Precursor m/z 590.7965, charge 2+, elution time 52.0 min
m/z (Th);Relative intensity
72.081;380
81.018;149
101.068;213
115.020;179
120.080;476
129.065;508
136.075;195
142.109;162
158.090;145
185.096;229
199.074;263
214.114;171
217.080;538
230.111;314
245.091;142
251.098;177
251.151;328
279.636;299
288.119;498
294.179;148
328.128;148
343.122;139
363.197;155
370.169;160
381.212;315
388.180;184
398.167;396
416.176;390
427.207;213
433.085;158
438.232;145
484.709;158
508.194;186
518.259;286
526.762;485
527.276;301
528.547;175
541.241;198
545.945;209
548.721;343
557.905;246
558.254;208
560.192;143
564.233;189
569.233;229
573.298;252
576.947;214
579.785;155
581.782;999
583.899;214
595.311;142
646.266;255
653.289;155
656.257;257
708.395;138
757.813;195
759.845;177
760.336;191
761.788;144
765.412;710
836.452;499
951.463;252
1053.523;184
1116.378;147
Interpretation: GATDAGLDVSFK
Est. probability: 99%
Elemental formula: C51H81N13O19; Monoisotopic mass: 1179.5772 Da; Explained intensity: 44%; Cleavages seen: 8 of 11; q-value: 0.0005; Neutral mass: 1179.578 Da
Fragment ions: 294.179: y2, 381.212: y3, 595.311: y5, 708.395: y6, 765.412: y7, 836.452: y8, 951.463: y9, 526.762: y10++, 129.065: b2, 230.111: b3, 416.176: b5, 363.197: y3-H2O, 518.259: y10-NH3++, 398.167: b5-H2O, 388.180: a5, 581.782: precursor-H2O++, 288.119: internal-ATD, 72.081: imm(V), 120.080: imm(F)

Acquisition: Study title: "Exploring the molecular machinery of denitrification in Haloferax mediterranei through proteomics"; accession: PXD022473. Sample from Haloferax mediterranei ATCC 33500. Experimental condition: strain: R-4 (ATCC 33500); material: membrane fraction (detergent micelles); genotype: wild type; treatment: anaerobic with 50 mM nitrate (denitrifying); time: 6 days anaerobic incubation; medium: 20% salt water with 0.5% yeast extract; extract: Triton X-100 solubilised membrane proteins; method: reversed-phase peptide LC, positive ESI QTOF, Auto MS/MS. The enzyme used for digestion was trypsin. These are CID spectra.